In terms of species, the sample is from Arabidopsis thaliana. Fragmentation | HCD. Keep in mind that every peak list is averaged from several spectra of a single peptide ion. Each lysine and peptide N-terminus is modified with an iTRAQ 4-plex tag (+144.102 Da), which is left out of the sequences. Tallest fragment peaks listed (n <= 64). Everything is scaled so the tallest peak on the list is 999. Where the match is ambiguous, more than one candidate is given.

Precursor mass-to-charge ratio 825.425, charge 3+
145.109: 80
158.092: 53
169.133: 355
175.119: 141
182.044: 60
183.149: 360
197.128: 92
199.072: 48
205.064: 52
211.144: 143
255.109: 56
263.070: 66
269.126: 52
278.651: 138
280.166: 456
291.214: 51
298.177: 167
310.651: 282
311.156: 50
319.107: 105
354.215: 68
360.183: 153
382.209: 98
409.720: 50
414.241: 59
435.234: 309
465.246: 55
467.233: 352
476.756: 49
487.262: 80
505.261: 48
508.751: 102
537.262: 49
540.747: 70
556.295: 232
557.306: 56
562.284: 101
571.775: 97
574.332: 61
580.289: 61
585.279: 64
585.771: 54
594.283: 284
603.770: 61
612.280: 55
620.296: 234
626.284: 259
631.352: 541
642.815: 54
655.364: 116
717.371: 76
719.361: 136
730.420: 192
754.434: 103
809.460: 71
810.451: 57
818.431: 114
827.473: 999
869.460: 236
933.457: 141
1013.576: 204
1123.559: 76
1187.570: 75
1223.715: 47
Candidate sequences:
  RGM[+15.9949]DVVDM[+15.9949]GNPLSVPVGGATLGR - 0.99
Chemical formula: C100[13C]3H176N31[15N]O34S2
Intensity explained: 79%
From protein: ATP synthase subunit beta, chloroplastic (atpB, P19366)
Residues: 87-109
Taxon: Arabidopsis thaliana
Order not shown by the fragments: R1-M3, G9-N10, P11-L12, S13-V14, G18-G22
Marked peaks:
145.109,whole tag
158.092,y1-NH3
169.133,internal VP-CO
175.119,y1
183.149,internal PL-CO
197.128,internal VP
205.064,internal GM[+15.9949]
211.144,internal PL
263.070,internal M[+15.9949]D
269.126,internal GNP
280.166,internal PLS-H2O
298.177,internal PLS
310.651,b4 2+
311.156,b4 2+ 13C
319.107,internal M[+15.9949]GN
360.183,b5 2+
382.209,internal GNPL
409.720,b6 2+
414.241,y9 2+
467.233,b7 2+
487.262,b3-H2O
505.261,b3
540.747,b8 2+
556.295,b4-CH4SO
557.306,y6-NH3
574.332,y6
620.296,b4
626.284,b10 2+
631.352,y7
655.364,b5-CH4SO
719.361,b5
730.420,y8
754.434,b6-CH4SO
809.460,y9-H2O
810.451,y9-NH3
818.431,b6
827.473,y9
869.460,y18-H2O 2+
933.457,b7
1013.576,y11
1187.570,b10-CH4SO
1223.715,y13